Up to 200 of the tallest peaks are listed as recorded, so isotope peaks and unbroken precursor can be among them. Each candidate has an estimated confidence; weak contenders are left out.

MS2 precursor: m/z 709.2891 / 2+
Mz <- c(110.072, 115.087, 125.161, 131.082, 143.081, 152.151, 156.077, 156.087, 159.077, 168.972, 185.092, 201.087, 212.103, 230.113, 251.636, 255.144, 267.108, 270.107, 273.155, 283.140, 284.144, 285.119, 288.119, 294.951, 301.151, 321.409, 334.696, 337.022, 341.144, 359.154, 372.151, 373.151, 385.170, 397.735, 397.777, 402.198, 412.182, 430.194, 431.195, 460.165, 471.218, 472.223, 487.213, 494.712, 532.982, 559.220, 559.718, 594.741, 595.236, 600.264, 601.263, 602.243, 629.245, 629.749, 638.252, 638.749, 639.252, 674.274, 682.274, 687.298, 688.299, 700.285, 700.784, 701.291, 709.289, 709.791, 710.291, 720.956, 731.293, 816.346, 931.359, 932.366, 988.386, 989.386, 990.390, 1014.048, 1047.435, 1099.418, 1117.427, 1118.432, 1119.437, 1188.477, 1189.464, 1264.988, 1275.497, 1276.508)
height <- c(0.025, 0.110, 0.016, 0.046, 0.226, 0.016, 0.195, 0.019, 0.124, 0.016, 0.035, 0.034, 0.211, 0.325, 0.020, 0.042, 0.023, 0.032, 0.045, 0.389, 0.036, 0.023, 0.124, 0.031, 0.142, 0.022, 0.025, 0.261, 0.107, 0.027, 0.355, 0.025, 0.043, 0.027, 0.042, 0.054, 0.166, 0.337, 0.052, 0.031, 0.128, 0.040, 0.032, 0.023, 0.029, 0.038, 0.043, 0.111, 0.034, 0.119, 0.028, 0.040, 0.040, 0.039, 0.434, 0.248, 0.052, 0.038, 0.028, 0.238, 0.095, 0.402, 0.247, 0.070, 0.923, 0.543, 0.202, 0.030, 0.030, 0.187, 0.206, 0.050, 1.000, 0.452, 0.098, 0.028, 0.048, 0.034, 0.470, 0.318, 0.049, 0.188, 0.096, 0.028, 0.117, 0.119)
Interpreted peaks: 156.08 y1, 285.12 y2, 372.15 y3, 471.22 y4, 600.26 y5, 687.30 y6, 816.35 y7, 931.36 y8, 988.39 y9, 1117.43 y10, 559.22 y10^2, 1188.48 y11, 594.74 y11^2, 1275.50 y12, 638.25 y12^2, 143.08 b2, 230.11 b3, 301.15 b4, 430.19 b5, 487.21 b6, 602.24 b7, 731.29 b8, 267.11 y2-H2O, 1099.42 y10-H2O, 629.25 y12-H2O^2, 212.10 b3-H2O, 283.14 b4-H2O, 412.18 b5-H2O, 115.09 a2, 273.16 a4, 402.20 a5, 700.29 prec-H2O^2, 709.29 prec^2, 131.08 int(AS-CO), 159.08 int(AS), 201.09 int(AE), 270.11 int(SAE-H2O), 288.12 int(SAE), 359.15 int(ASAE), 110.07 imm. H, 284.14 b4-H2O isotope, 373.15 y3 isotope, 431.20 b5 isotope, 472.22 y4 isotope, 559.72 y10^2 isotope, 601.26 y5 isotope, 629.75 y12-H2O^2 isotope, 638.75 y12^2 isotope, 639.25 y12^2 2nd isotope, 688.30 y6 isotope, 700.78 prec-H2O^2 isotope, 701.29 prec-H2O^2 2nd isotope, 709.79 prec^2 isotope, 710.29 prec^2 2nd isotope, 932.37 y8 isotope, 989.39 y9 isotope, 990.39 y9 2nd isotope, 1118.43 y10 isotope, 1119.44 y10 2nd isotope, 1276.51 y12 isotope
Rank 1: AASAEGDESEVSEH
Match probability: 0.99
PTMs: none
Elemental formula: C55H84N16O28
Calculated mass: 1416.5641 Da
From protein: Uncharacterized protein C19orf44 (C19orf44, Q9H6X5)
Observed mass: 1416.564 Da
Order not shown by the fragments: none

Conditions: Source species: Homo sapiens. Fragmentation by HCD.